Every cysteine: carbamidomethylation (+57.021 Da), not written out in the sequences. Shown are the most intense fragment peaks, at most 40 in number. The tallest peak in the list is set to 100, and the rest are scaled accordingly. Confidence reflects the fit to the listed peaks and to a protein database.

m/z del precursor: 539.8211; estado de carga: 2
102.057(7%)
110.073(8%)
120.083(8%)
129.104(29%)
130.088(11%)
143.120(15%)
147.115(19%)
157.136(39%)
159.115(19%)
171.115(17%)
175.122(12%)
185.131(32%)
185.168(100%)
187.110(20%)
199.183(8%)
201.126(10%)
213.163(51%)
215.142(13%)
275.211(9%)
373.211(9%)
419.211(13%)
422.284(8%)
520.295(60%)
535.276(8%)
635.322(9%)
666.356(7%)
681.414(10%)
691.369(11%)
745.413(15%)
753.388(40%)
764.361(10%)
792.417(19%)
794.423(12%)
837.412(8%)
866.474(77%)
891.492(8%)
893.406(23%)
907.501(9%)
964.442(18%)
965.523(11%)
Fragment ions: y1 +K = 147.115 | y2 +K = 275.211 | y3 +F = 422.284 | y5 +ED = 666.356 | y6 +S = 753.388 | y7 +I = 866.474 | b2 +IV = 213.163 | y1-H2O = 129.104 | y1-NH3 = 130.088 | a2 = 185.168 | internal-IS = 201.126 | E immonium = 102.057 | F immonium = 120.083
Peptide call: IVISEDFKK
Reliability: 0.99
Modifications: none
Formula: C50H83N11O15
Precursor mass error: +19.1 ppm
Backbone bonds with an ion: 6 of 8
Organism: Brochothrix thermosphacta
Residues the ladder does not order: I1-V2, E5-D6

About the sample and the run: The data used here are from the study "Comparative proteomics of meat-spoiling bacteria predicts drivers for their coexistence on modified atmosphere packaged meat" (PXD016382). Sample conditions: material: bacterial cells; medium: meat simulation medium; time: exponential growth phase. Protease used: trypsin. Acquisition: HCD on Q Exactive HF-X.